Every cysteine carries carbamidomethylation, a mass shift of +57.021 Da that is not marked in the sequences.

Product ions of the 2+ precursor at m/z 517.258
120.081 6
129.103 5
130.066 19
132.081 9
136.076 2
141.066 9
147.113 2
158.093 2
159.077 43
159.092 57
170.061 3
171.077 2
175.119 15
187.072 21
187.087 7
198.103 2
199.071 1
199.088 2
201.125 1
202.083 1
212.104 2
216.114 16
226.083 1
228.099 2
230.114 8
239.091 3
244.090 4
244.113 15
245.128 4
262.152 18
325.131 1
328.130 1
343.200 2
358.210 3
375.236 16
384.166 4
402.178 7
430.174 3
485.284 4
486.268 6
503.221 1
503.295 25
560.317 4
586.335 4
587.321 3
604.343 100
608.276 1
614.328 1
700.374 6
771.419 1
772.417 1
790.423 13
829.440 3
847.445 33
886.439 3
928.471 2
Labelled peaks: y5 at 604.34, immonium W at 159.09, a2 at 159.08, y7 at 847.45, y4 at 503.30, b2 at 187.07, y2 at 262.15, y3 at 375.24, y1 at 175.12, y6 at 790.42, internal TQ at 230.11, a4 at 402.18, y4-NH3 at 486.27, y4-H2O at 485.28, y5-H2O at 586.34, y2-NH3 at 245.13, y7-H2O at 829.44, y5-NH3 at 587.32, b4 at 430.17, y3-NH3 at 358.21, internal TQ-H2O at 212.10, internal TQI at 343.20, y1-NH3 at 158.09, y6-H2O at 772.42, b3-H2O at 226.08, internal IS at 201.13
Suggested sequence: DAGWTQISR
Certainty: almost certain, 99%
Formula: C44H68N14O15
Backbone bonds with an ion: 7 of 8
From protein: 2-hydroxyacyl-CoA lyase 2 (ILVBL, A1L0T0)
Location: 548-556
Protein's organism: Homo sapiens
Observed mass: 1032.501 Da
Order taken from the database: D1-A2

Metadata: Biological source: Homo sapiens. Acquired with HCD fragmentation.